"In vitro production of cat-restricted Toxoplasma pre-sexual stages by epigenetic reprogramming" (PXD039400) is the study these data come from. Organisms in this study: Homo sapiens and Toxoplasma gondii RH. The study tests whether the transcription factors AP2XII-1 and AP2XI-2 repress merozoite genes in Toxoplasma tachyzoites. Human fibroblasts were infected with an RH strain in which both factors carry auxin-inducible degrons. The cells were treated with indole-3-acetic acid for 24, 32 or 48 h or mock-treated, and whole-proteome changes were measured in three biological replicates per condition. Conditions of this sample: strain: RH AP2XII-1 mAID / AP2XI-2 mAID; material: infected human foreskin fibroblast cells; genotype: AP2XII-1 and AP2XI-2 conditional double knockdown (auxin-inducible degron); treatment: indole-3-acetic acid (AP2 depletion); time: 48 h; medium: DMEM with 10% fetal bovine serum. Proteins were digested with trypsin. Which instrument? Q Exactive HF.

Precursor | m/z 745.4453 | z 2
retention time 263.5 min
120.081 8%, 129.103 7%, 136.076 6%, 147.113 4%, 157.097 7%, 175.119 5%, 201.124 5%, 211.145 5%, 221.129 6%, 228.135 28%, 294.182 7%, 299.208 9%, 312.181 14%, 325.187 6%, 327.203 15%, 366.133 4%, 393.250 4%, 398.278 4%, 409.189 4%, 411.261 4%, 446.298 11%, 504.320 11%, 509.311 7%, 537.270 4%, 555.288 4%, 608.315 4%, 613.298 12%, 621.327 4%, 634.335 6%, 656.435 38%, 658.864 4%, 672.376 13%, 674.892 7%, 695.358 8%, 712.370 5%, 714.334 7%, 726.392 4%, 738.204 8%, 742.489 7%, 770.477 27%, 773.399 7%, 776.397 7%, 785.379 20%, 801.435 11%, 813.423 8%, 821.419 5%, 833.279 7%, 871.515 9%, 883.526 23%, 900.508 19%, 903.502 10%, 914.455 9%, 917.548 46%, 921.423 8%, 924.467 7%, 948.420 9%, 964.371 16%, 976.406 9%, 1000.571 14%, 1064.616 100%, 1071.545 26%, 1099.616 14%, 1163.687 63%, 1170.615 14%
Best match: GVAVVFFNPITVVK
Estimated probability: 0.99
Other possibilities: none
Mods: none; Formula: C73H116N16O17; Explained intensity: 48%; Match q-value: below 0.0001; Neutral mass: 1488.876 Da; Residues whose order the peaks leave open: G1-V2, P9-I10, T11-V13
Labelled peaks:
y1+: 147.113
y4+: 446.298
y6+: 656.435
y7+: 770.477
y8+: 917.548
y9+: 1064.616
y10+: 1163.687
b2+: 157.097
b3+: 228.135
b4+: 327.203
a2+: 129.103
a4+: 299.208
internal TV: 201.124
internal PI: 211.145
internal NPI: 325.187
internal FFN: 409.189
internal PITV: 411.261
imm F: 120.081